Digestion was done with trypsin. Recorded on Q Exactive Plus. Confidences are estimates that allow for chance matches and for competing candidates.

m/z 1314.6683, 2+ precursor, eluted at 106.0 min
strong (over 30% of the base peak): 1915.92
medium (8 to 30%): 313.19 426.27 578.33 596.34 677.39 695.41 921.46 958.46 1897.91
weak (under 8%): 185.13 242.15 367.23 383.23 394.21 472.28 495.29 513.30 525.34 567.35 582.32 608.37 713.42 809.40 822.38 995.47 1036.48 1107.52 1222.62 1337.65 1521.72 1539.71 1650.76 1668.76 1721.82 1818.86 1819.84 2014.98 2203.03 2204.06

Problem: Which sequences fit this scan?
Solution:
1) AIQLSTVPPAETEAIADVKDSDETK [99%]

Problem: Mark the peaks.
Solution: 185.13 -> b(2) | 242.15 -> internal-IQ | 313.19 -> b(3) | 426.27 -> b(4) | 495.29 -> b(5)-18 | 513.30 -> b(5) | 596.34 -> b(6)-18 | 695.41 -> b(7)-18 | 713.42 -> b(7) | 822.38 -> y(7) | 921.46 -> y(8) | 958.46 -> y(18)^2 | 1036.48 -> y(9) | 1107.52 -> y(10) | 1222.62 -> y(23)^2 | 1521.72 -> y(14) | 1650.76 -> y(15) | 1721.82 -> y(16) | 1818.86 -> y(17) | 1897.91 -> y(18)-18 | 1915.92 -> y(18) | 2014.98 -> y(19) | 2203.03 -> y(21)

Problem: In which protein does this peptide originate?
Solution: Is a member of the PF|00364 Biotin-requiring enzymes family (BLP1, Q8VZ68), residues 55 to 79; it is shared, with other genes numbering 1.

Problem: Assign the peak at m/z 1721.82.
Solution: The peak at m/z 1721.82 is y(16): the last 16 residues (AETEAIADVKDSDETK), charge 1+.

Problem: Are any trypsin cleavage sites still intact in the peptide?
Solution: The sequence shows 1: after K19.